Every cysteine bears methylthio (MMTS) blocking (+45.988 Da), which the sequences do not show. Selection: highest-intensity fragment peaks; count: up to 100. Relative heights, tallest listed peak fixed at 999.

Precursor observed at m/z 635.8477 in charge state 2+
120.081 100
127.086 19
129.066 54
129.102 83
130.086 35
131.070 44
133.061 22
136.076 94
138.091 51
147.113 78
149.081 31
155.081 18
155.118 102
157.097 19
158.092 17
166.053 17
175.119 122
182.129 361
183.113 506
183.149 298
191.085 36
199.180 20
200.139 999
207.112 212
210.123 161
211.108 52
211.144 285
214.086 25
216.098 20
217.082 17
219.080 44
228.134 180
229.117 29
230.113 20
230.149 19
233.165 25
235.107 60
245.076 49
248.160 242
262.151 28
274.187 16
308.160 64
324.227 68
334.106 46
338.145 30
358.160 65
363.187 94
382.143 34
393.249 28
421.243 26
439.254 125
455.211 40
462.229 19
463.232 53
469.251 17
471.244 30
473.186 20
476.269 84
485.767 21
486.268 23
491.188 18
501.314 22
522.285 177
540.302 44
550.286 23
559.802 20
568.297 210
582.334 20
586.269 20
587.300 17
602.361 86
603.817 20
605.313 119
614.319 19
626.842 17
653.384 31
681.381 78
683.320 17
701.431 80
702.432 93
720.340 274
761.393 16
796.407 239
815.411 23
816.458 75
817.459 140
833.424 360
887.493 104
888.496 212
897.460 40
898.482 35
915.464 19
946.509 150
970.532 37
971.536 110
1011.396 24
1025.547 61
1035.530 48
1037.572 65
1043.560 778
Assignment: QVPLIDEIDTK - 0.99
Chemical formula: C56H95N13O20
Calculated monoisotopic mass: 1269.6816 Da
Share of listed intensity explained: 57%
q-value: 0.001
Observed mass: 1269.681 Da
Fragment assignments:
y1+ +K 147.113
y2+ +T 248.160
y3+ +D 363.187
y4+ +I 476.269
y5+ +E 605.313
y6+ +D 720.340
y7+ +I 833.424
y8+ +L 946.509
y9+ +P 1043.560
y9++ 522.285
b2+ +QV 228.134
y1-H2O+ 129.102
y1-NH3+ 130.086
y2-H2O+ 230.149
y5-H2O+ 587.300
y7-H2O+ 815.411
y9-H2O+ 1025.547
b2-H2O+ 210.123
b2-NH3+ 211.108
b3-NH3+ 308.160
b4-NH3+ 421.243
a2+ 200.139
prec-H2O++ 626.842
internal-PL-CO 183.149
internal-PL 211.144
internal-DT 217.082
internal-ID 229.117
internal-DE 245.076
internal-PLI 324.227
internal-IDE 358.160
internal-PLID 439.254
internal-LIDE 471.244
internal-DEID 473.186
internal-PLIDE 568.297
internal-PLIDEI 681.381

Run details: Sample source (organism): Marchantia polymorpha. Proteins were proteolysed with trypsin. The instrument in this experiment was Orbitrap Exploris 480; ions were fragmented by HCD.